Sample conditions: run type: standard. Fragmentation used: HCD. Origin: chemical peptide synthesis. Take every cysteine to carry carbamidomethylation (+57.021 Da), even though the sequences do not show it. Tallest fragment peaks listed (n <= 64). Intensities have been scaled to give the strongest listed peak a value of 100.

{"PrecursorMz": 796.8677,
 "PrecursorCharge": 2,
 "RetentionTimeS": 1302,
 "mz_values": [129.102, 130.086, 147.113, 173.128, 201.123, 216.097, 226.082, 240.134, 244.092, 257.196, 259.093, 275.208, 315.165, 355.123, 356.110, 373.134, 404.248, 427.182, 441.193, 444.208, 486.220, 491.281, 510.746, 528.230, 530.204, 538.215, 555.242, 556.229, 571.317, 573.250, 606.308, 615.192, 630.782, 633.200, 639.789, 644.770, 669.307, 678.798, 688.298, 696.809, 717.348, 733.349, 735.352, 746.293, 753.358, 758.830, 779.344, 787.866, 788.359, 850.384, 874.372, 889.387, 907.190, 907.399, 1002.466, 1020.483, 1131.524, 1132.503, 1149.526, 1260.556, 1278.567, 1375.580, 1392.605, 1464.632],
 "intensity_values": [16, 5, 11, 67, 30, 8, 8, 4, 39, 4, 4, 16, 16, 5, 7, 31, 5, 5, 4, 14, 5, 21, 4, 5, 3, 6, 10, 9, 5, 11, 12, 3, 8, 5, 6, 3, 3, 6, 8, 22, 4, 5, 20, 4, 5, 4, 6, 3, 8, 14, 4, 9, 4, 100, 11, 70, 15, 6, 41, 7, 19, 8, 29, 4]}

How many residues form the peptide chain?
Residues: 14.

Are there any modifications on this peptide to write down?
No modification to report.

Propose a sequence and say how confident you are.
SLNEELGDEDSEKK (very high)

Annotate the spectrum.
129.102 [y1-H2O]; 130.086 [y1-NH3]; 147.113 [y1]; 173.128 [a2]; 201.123 [b2]; 216.097 [int. NE-CO]; 226.082 [int. NE-H2O]; 244.092 [int. NE]; 257.196 [y2-H2O]; 259.093 [int. EE]; 275.208 [y2]; 315.165 [b3]; 355.123 [int. NEE-H2O]; 373.134 [int. NEE]; 404.248 [y3]; 427.182 [b4-NH3]; 444.208 [b4]; 486.220 [int. LNEE]; 491.281 [y4]; 510.746 [y9^2]; 555.242 [b5-H2O]; 556.229 [b5-NH3]; 573.250 [b5]; 606.308 [y5]; 630.782 [y11-H2O^2]; 639.789 [y11^2]; 669.307 [b6-NH3]; 688.298 [y12-NH3^2]; 696.809 [y12^2]; 735.352 [y6]; 753.358 [y13^2]; 787.866 [p-H2O^2]; 788.359 [p-NH3^2]; 850.384 [y7]; 889.387 [y8-H2O]; 907.399 [y8]; 1002.466 [y9-H2O]; 1020.483 [y9]; 1131.524 [y10-H2O]; 1132.503 [y10-NH3]; 1149.526 [y10]; 1260.556 [y11-H2O]; 1278.567 [y11]; 1375.580 [y12-NH3]; 1392.605 [y12]

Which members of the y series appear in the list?
y1, y2, y3, y4, y5, y6, y7, y8, y9, y10, y11, y12 and y13.

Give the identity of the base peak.
Identity of m/z 907.399: y8 - the last 8 residues (GDEDSEKK), charge 1+.